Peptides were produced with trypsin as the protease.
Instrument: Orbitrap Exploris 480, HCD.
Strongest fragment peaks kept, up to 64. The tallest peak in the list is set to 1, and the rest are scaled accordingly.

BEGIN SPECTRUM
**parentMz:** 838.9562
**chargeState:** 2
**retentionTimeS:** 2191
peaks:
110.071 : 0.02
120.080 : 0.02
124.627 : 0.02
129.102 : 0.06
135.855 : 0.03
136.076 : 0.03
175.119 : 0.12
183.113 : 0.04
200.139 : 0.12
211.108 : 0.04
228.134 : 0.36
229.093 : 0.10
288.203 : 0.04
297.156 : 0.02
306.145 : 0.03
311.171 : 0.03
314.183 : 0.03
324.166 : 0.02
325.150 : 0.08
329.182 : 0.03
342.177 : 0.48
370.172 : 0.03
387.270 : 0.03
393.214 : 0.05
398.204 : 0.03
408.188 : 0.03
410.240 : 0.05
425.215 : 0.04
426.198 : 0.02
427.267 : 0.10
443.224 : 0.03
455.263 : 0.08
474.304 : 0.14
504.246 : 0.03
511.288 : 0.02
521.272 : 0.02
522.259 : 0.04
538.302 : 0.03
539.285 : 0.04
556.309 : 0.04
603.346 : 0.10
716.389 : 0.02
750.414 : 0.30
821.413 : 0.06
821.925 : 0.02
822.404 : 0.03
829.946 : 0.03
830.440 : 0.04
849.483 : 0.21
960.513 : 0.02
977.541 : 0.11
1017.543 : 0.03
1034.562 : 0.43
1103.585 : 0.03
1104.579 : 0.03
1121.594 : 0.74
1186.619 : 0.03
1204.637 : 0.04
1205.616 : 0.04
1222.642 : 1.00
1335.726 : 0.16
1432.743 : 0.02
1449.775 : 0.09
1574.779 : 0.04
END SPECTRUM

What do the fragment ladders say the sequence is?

With a charge of 2+, the precursor at m/z 838.9562 amounts to 1675.898 Da as a neutral molecule.

Here is the y series, read from the C-terminus and starting from water plus a proton (19.018):
y1 175.119: +156.101 = R
y2 288.203: +113.084 = L/I
y3 387.270: +99.067 = V
y4 474.304: +87.034 = S
y5 603.346: +129.042 = E
y6 750.414: +147.068 = F
y7 849.483: +99.069 = V
y8 977.541: +128.058 = Q
y9 1034.562: +57.021 = G
y10 1121.594: +87.032 = S
y11 1222.642: +101.048 = T
y12 1335.726: +113.084 = L/I
y13 1449.775: +114.049 = N
Interval from the last y ion to the full peptide (MH+): 227.13 = a gap, perhaps A + R, or L/I + N, or Q + V

The b-ion series, read from the N-terminus, with a start of 1.007 (one proton):
b2 228.134: +227.127 = a gap, perhaps A + R, or L/I + N, or Q + V
b3 342.177: +114.043 = N
b4 455.263: +113.086 = L/I
b5 556.309: +101.046 = T

What the steps support is [227.127]NLTSGQVFESVLR; they leave the rest open. Mass does not tell L from I, so L stands for either.

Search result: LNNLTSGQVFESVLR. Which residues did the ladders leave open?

227.127 = LN (calculated 227.127)
The peptide's calculated mass is 1675.889 Da.

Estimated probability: 0.99
Fragment matches: y1+ (175.119) | y2+ (288.203) | y3+ (387.270) | y4+ (474.304) | y5+ (603.346) | y6+ (750.414) | y7+ (849.483) | y8+ (977.541) | y9+ (1034.562) | y10+ (1121.594) | y11+ (1222.642) | y12+ (1335.726) | y13+ (1449.775) | b2+ (228.134) | b3+ (342.177) | b4+ (455.263) | b5+ (556.309) | y8-NH3+ (960.513) | y9-NH3+ (1017.543) | y10-H2O+ (1103.585) | y11-H2O+ (1204.637) | y11-NH3+ (1205.616) | y13-NH3+ (1432.743) | y13-H2O++ (716.389) | b2-NH3+ (211.108) | b3-H2O+ (324.166) | b3-NH3+ (325.150) | b5-H2O+ (538.302) | b5-NH3+ (539.285) | a2+ (200.139) | a3+ (314.183) | a4+ (427.267) | precursor-H2O++ (829.946) | precursor-NH3++ (830.440) | internal-NN (229.093) | internal-NLT-H2O (311.171) | internal-NLT (329.182) | internal-NNLT (443.224) | internal-QVFE (504.246) | F immonium (120.080)